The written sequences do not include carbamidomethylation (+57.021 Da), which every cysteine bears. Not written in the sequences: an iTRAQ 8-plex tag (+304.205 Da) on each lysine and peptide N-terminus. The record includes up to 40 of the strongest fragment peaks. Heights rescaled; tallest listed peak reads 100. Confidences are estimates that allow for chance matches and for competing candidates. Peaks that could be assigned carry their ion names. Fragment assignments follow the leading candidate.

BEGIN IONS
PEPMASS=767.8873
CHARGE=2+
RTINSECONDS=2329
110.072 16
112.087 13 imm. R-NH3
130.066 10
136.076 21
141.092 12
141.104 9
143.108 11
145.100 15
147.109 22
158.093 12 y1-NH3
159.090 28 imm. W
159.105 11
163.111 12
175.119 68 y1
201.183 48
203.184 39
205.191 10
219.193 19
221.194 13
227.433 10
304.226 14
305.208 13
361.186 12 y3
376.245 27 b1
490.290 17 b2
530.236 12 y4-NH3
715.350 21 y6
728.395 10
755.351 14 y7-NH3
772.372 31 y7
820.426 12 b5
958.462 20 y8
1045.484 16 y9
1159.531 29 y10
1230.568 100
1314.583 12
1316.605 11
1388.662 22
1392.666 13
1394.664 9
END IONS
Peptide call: ANSWGPAWGER (prob. 0.99)
Chemical formula: C62[13C]7H99N20[15N]O19
Error: -2.0 ppm
Share of listed intensity explained: 41%
Residues whose order the peaks leave open: P6-W8, G9-E10

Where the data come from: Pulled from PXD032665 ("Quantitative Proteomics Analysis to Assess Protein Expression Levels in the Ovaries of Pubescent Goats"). Source organism: Capra hircus. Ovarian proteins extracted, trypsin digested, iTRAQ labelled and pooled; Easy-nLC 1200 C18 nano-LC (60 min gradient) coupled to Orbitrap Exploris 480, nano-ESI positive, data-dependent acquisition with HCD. Sample conditions: strain: Anhui white goat; material: ovary; itraq mix: prepubertal and pubertal ovaries. Enzyme: trypsin.